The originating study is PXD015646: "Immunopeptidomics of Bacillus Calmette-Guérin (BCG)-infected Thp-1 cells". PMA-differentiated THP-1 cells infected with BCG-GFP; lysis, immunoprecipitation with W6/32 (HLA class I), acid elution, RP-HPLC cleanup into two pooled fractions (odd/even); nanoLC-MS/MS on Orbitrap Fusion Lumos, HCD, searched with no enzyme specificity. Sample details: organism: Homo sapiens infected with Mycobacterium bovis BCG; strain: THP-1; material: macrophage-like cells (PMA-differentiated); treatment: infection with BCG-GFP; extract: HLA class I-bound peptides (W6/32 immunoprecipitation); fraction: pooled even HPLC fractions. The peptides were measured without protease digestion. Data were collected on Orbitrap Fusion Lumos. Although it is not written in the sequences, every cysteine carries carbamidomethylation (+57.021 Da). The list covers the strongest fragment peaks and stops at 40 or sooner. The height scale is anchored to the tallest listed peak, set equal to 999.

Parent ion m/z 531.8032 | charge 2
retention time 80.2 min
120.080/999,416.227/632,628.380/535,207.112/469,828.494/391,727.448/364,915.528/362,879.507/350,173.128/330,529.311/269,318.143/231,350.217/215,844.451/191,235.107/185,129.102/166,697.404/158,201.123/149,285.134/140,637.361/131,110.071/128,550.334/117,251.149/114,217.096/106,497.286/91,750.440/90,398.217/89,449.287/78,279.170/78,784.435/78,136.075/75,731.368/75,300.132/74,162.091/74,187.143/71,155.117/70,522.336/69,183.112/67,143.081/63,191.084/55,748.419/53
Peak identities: imm. F = 120.08; y3 = 416.23; y5 = 628.38; a2 = 207.11; y7 = 828.49; y6 = 727.45; y8 = 915.53; internal-TV-CO = 173.13; y4 = 529.31; b3-H2O = 318.14; internal-VIH = 350.22; b2 = 235.11; internal-TV = 201.12; internal-HF = 285.13; imm. H = 110.07; internal-IH = 251.15; b2-H2O = 217.10; internal-VIHF = 497.29; y3-H2O = 398.22; internal-VVIH = 449.29; y2 = 279.17; b7 = 784.44; internal-TV-H2O = 183.11
First choice: FSTVVIHFL
Estimated confidence: 0.99
Modifications: none; Molecular formula: C53H79N11O12; Monoisotopic mass: 1061.5910 Da; Mass error: +0.8 ppm; Bonds covered: 7 of 8; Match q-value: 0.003; Protein: 3-hydroxy-3-methylglutaryl-coenzyme A reductase (HMGCR, P04035); Protein positions: 106-114; Order taken from the database: F8-L9